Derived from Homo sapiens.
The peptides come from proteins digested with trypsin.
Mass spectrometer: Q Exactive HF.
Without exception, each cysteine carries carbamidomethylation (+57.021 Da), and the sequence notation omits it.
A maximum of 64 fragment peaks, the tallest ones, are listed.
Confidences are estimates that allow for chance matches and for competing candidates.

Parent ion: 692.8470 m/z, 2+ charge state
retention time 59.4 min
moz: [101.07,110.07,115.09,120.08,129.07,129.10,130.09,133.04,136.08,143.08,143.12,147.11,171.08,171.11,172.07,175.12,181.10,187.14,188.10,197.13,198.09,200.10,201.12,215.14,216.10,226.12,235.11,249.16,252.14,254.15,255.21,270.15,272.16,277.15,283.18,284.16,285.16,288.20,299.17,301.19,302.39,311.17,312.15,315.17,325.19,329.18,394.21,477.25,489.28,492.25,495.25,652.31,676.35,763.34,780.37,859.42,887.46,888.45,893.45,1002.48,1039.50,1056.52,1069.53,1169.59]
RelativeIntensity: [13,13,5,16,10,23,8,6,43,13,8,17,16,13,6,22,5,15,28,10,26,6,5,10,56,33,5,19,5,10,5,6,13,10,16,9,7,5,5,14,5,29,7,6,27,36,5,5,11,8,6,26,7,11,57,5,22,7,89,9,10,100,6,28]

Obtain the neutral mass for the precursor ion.
The m/z less the proton mass (1.00728), all multiplied by 2, is 1383.679 Da.

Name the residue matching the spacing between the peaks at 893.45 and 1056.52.
The spacing comes out at 163.07. That corresponds to tyrosine (Y), residue mass 163.06.

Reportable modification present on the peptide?
Yes. What should be reported: dioxidation on M7.

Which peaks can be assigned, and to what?
1056.52 is y8, 893.45 is y7, 780.37 is y6, 216.10 is b2, 136.08 is immonium Y, 329.18 is b3, 311.17 is b3-H2O, 188.10 is a2, 198.09 is b2-H2O, 652.31 is y5, 175.12 is y1, 249.16 is LY-CO internal, 187.14 is TL-CO internal, 301.19 is a3, 101.07 is immonium Q, 489.28 is y4, 763.34 is y6-NH3, 277.15 is LY internal, 197.13 is TL-H2O internal, 215.14 is TL internal, 492.25 is b4, 312.15 is b3-NH3, 315.17 is NSL internal, 288.20 is y2, 201.12 is SL internal

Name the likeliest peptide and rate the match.
NTLYLQM(+31.99)NSLR
Confidence: high
Not ruled out: n/a